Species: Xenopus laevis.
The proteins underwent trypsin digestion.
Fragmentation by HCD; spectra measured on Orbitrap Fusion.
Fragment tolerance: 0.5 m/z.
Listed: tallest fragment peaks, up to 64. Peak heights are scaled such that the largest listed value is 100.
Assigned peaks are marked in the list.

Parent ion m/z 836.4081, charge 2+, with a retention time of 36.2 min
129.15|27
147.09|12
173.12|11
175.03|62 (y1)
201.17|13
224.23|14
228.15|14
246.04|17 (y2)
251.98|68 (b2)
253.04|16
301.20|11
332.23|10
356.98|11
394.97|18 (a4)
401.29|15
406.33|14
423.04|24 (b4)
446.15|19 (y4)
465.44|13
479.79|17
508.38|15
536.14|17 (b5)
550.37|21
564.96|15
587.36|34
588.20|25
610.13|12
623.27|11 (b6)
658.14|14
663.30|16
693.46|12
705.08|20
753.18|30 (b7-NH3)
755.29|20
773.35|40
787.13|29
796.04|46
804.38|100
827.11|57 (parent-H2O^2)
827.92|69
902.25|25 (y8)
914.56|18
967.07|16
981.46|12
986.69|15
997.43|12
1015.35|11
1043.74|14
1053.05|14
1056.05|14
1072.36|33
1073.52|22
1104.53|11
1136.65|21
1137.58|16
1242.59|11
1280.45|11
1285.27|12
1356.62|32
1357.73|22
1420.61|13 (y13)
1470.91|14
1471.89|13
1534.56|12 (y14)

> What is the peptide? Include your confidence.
{"HNGNISM[+15.9949]DEVISIAR": "near certain"}

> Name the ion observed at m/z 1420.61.
The peak at m/z 1420.61 belongs to y13, i.e. the last 13 residues (GNISMDEVISIAR), charge 1+.

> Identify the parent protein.
Large ribosomal subunit protein uL11 (XELAEV_18038198mg, A0A974H791), residues 99 to 113; number of other genes with the same peptide: 1.

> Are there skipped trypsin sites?
None present.

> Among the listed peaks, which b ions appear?
b2, b4, b5 and b6.